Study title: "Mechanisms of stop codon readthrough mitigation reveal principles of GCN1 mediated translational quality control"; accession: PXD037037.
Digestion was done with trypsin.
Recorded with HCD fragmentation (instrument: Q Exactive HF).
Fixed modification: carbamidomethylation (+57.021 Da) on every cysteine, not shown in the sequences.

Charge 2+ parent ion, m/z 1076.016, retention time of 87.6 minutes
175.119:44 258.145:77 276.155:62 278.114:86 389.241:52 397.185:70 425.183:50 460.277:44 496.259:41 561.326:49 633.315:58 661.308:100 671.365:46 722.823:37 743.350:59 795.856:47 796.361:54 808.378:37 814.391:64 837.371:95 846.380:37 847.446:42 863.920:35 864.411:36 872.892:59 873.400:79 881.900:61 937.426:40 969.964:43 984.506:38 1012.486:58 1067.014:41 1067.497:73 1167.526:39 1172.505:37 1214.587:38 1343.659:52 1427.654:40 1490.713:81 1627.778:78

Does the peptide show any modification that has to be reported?
The answer is no.

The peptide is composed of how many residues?
Number of residues: 19.

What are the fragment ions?
  276.155 y2 +EK
  389.241 y3 +I
  460.277 y4 +A
  561.326 y5 +T
  847.446 y8 +SAQ
  984.506 y9 +H
  1214.587 y11 +TE
  1343.659 y12 +E
  1490.713 y13 +F
  1627.778 y14 +H
  814.391 y14++
  863.920 y15++ +V
  278.114 b3 +GYG
  425.183 b4 +F
  661.308 b6 +VH
  808.378 b7 +F
  937.426 b8 +E
  1167.526 b10 +TE
  795.856 b14++
  846.380 b15++ +T
  881.900 b16++ +A
  258.145 y2-H2O
  671.365 y6-H2O
  722.823 b13-H2O++
  837.371 b15-H2O++
  872.892 b16-H2O++
  397.185 a4
  633.315 a6
  1067.014 precursor-H2O++
  1067.497 precursor-NH3++
  796.361 b14++ iso1
  873.400 b16-H2O++ iso1

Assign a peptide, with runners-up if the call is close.
GYGFVHFETEHSAQTAIEK
Probability: 0.99

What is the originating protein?
Polyadenylate-binding protein (pab-2, Q19579, Caenorhabditis elegans), residues 186 to 204.